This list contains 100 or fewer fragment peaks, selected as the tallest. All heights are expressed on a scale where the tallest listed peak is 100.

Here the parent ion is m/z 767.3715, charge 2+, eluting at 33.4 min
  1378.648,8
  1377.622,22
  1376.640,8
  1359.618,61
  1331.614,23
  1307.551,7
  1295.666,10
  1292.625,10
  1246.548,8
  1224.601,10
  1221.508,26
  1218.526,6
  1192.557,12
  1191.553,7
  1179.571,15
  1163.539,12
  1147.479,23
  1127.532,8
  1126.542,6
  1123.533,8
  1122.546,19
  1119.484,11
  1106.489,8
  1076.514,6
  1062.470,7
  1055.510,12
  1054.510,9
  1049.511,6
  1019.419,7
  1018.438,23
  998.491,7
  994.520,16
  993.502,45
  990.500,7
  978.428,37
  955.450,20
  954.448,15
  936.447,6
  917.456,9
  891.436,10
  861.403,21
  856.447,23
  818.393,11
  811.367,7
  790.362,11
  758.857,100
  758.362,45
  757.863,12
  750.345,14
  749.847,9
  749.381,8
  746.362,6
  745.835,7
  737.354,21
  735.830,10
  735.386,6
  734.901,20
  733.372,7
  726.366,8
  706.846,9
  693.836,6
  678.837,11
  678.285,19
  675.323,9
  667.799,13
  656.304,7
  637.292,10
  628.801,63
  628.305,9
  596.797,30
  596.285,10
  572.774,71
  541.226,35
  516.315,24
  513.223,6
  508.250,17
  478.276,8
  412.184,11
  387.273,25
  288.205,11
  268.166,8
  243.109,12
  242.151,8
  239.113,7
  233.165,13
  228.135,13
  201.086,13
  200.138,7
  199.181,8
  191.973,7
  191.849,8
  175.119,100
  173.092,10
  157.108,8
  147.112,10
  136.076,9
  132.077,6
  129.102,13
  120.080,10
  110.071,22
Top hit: FLEEHPGGEEVLR and a sodium ion in place of a proton (+21.982 Da), position not fixed by the fragments, 90%
Species: Mus musculus
Observed mass: 1532.728 Da
Fragment ions: {"y1": 175.119, "precursor-NH3(2+)": 758.857, "b12": 1359.618, "precursor-H2O(2+)": 758.362, "y9": 993.502, "b4": 541.226, "y3": 387.273, "y4": 516.315, "b9": 1018.438, "y8": 856.447, "b10": 1147.479, "H immonium": 110.071, "b5": 678.285, "y10": 1122.546, "a2": 233.165, "b3": 412.184, "y2": 288.205, "F immonium": 120.080, "y11(2+)": 637.292, "b11": 1246.548, "y1-H2O": 157.108, "y12(2+)": 693.836}

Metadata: Sample from Mus musculus. Proteolytic enzyme: trypsin. The peptide ions were fragmented by HCD; the mass spectrometer was Orbitrap Exploris 480.